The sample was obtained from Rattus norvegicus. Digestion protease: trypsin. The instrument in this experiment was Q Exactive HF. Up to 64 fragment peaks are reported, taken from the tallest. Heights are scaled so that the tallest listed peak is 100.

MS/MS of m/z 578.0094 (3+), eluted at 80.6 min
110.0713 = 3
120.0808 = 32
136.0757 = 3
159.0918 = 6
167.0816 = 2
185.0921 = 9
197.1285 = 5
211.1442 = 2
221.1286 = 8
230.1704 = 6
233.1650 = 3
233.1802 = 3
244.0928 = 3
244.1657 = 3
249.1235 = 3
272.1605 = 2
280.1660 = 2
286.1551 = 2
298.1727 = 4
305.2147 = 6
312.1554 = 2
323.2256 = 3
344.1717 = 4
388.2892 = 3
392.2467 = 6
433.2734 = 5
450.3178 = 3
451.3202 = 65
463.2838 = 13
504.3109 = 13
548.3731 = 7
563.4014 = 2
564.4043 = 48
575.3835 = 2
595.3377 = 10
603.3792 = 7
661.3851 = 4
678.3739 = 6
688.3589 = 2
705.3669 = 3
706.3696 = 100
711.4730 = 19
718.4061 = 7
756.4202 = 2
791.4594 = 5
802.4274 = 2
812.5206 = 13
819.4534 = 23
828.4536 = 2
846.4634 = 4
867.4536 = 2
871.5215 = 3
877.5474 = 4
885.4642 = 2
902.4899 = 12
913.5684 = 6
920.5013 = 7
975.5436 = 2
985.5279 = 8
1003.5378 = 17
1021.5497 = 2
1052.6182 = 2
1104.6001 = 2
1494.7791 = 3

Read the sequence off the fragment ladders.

The 3+ precursor at m/z 578.0094 corresponds to a neutral mass of 1731.006 Da.

Starting from water plus a proton (19.018), the y series reads from the C-terminus:
y1 451.3202: +432.3024 = K(+304.21)
y2 564.4043: +113.0841 = L/I
y3 711.4730: +147.0687 = F
y4 812.5206: +101.0476 = T
y5 913.5684: +101.0478 = T
Whole peptide (MH+) minus the last y ion: 818.45 = an unread stretch

The b series goes from the N-terminus, and its starting value is a proton (1.007):
b1 392.2467: +391.2394 = S with the terminal +304.21
b2 463.2838: +71.0371 = A
b4 706.3696: +243.0858 = possibly D + Q, or E + N, or G + W (order not shown)
b5 819.4534: +113.0838 = L/I
b6 920.5013: +101.0479 = T
b7 1021.5497: +101.0484 = T
From the last b ion to the whole peptide (MH+, less water): 692.45 = an unread stretch

Result: [TMTpro]-SA[243.0858 Da]LTTFLK[TMTpro], incomplete where a mass is shown. I and L are not distinguished.

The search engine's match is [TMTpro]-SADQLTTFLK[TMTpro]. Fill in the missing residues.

- DQ: calculated 243.086, observed 243.0858
Total: 1731.006 Da calculated, 1731.006 Da from the precursor.

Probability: 0.99
Peak identities:
imm. F	120.0808
int. TF-CO	221.1286
int. DQ	244.0928
int. TF	249.1235
cleaved tag	305.2147
b1	392.2467
y1	451.3202
b2	463.2838
y2	564.4043
a4	678.3739
b4-H2O	688.3589
b4	706.3696
y3	711.4730
a5	791.4594
b5-NH3	802.4274
y4	812.5206
b5	819.4534
b6-H2O	902.4899
y5	913.5684
b6	920.5013
b7-H2O	1003.5378
b7	1021.5497